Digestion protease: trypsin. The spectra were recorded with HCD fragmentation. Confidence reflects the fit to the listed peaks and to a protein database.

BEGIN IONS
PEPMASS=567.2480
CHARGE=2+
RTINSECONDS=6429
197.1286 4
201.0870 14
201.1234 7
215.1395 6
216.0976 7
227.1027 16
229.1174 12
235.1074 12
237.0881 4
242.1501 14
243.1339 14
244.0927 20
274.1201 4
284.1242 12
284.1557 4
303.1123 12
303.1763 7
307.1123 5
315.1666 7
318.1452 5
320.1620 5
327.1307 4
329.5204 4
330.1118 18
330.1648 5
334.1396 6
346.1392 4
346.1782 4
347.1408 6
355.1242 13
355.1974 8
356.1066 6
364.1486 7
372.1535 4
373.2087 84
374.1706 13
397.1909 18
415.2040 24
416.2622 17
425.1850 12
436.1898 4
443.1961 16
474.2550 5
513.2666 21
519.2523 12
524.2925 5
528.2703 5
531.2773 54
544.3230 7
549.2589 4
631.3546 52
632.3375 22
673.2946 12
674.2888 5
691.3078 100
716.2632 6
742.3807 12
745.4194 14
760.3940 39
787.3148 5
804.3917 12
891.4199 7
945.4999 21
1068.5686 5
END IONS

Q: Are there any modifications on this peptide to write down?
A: Yes. Mods: cyclisation to pyroglutamate on the N-terminus and carbamidomethylation on C5.

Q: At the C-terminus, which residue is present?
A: K, lysine.

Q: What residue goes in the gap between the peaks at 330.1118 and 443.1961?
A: The match is leucine or isoleucine (L/I): gap 113.0843, residue mass 113.0841.

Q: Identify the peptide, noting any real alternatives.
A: [-17.0265]-QMSLC[+57.0215]GTPEK (90%)

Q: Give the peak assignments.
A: y3 +PEK 373.21, y4 +T 474.26, y5 +G 531.28, y6 +C[+57.0215] 691.31, y7 +L 804.39, y8 +S 891.42, b3 +[-17.0265]-QMS 330.11, b4 +L 443.20, y3-H2O 355.20, y5-H2O 513.27, y6-H2O 673.29, b4-H2O 425.19, a4 415.20

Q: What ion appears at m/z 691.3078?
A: The peak at m/z 691.3078 is y6: the last 6 residues (CGTPEK), charge 1+.

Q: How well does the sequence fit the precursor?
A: The deviation from the calculated m/z of 567.2519 is -6.9 ppm.

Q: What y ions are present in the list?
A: y3, y4, y5, y6, y7 and y8.